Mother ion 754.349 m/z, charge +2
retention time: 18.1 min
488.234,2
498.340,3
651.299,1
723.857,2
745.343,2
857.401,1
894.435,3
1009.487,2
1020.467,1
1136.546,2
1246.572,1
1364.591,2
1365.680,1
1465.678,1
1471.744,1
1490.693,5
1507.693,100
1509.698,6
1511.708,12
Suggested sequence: [Formyl]-DLDELSRYPEDK, speculative
Annotation:
488.234,2 = y4
498.340,3 = ?
651.299,1 = y5
723.857,2 = ?
745.343,2 = prec-H2O++
857.401,1 = b7
894.435,3 = y7
1009.487,2 = ?
1020.467,1 = b8
1136.546,2 = y9
1246.572,1 = b10
1364.591,2 = ?
1365.680,1 = ?
1465.678,1 = ?
1471.744,1 = ?
1490.693,5 = ?
1507.693,100 = prec
1509.698,6 = ?
1511.708,12 = ?

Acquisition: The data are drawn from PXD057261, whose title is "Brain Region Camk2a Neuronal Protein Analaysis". Taxonomy: Mus musculus. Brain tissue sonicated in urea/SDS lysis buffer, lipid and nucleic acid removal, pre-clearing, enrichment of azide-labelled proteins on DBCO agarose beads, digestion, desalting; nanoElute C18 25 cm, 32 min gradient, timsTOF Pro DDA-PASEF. Protease for the digest: trypsin. Mass spectrometer used: timsTOF Pro.